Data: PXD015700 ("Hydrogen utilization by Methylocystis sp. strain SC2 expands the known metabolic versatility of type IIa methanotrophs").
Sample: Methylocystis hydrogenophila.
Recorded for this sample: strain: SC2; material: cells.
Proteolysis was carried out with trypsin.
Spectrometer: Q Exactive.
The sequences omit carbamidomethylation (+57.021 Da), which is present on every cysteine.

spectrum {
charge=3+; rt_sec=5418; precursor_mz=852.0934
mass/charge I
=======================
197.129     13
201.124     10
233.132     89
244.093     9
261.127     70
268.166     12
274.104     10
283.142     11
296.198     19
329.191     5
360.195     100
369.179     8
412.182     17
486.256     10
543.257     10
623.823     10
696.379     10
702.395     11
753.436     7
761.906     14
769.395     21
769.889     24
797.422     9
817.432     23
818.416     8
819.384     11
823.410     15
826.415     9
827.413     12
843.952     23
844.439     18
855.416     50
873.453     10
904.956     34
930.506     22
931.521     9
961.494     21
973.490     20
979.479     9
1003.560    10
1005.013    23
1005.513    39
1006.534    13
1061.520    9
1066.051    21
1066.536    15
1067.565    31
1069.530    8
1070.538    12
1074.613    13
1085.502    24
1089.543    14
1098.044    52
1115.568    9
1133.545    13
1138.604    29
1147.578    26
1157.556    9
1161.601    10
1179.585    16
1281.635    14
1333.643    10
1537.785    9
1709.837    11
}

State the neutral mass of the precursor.
The value is 2553.258 Da, the product of (m/z − 1.00728) and 3.

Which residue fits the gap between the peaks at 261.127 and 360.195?
The match is valine (V): gap 99.068, residue mass 99.068.

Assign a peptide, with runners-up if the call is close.
M(+15.99)LVGESLVGDGNEVAHIDLIM(+15.99)GPR [high]

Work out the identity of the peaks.
197.129 b2-CH4SO; 201.124 int SL; 233.132 a2; 244.093 int NE; 261.127 b2; 274.104 int GES; 296.198 b3-CH4SO; 329.191 y3; 360.195 b3; 702.395 y6; 769.395 y14(2+); 817.432 y7; 855.416 y16(2+); 904.956 y17(2+); 930.506 y8; 961.494 y18(2+); 1005.013 y19(2+); 1005.513 y19(2+) iso1; 1066.051 y21-CH4SO(2+); 1067.565 y9; 1069.530 y20(2+); 1074.613 y10-CH4SO; 1098.044 y21(2+); 1133.545 b22-NH3(2+); 1138.604 y10; 1147.578 y22(2+); 1537.785 y14; 1709.837 y16

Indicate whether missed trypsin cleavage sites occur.
None present.